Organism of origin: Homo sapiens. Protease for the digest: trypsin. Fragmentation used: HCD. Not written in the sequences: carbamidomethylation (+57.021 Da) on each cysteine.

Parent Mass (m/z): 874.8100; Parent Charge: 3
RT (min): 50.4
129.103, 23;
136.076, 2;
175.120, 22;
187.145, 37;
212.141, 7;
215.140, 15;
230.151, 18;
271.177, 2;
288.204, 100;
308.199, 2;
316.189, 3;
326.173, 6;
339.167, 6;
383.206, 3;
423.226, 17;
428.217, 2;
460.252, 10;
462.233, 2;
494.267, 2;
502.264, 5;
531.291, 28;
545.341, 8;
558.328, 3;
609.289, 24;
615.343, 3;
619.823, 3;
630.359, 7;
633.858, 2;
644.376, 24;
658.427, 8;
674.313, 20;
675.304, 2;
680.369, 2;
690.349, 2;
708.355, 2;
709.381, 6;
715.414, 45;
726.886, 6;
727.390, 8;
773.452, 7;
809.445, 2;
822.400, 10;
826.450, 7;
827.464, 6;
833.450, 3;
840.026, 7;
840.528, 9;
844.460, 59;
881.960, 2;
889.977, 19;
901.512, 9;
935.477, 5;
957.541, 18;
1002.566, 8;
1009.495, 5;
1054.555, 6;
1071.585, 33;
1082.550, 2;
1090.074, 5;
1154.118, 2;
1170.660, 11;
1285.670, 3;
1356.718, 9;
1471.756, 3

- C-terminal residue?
  Arginine, written R.

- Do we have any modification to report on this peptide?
  No modifications to list.

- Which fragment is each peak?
  175.120: y1
288.204: y2
460.252: y4
531.291: y5
644.376: y6
715.414: y7
844.460: y8
957.541: y9
1071.585: y10
1170.660: y11
1285.670: y12
1356.718: y13
1471.756: y14
1090.074: y21++
1154.118: y22++
215.140: b2
316.189: b3
558.328: b5
615.343: b6
633.858: b12++
726.886: b14++
833.450: b16++
271.177: y2-NH3
826.450: y8-H2O
1054.555: y10-NH3
827.464: b8-NH3
187.145: a2
212.141: int. TK-H2O
230.151: int. TK
308.199: int. PPL
326.173: int. PLD
423.226: int. PPLD
428.217: int. NLEA
494.267: int. PPLDA
609.289: int. PPLDAD
727.390: b14++ iso1

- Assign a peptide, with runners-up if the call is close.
  TITKNGTKPPLDADVNLEAIAGDLR (99%)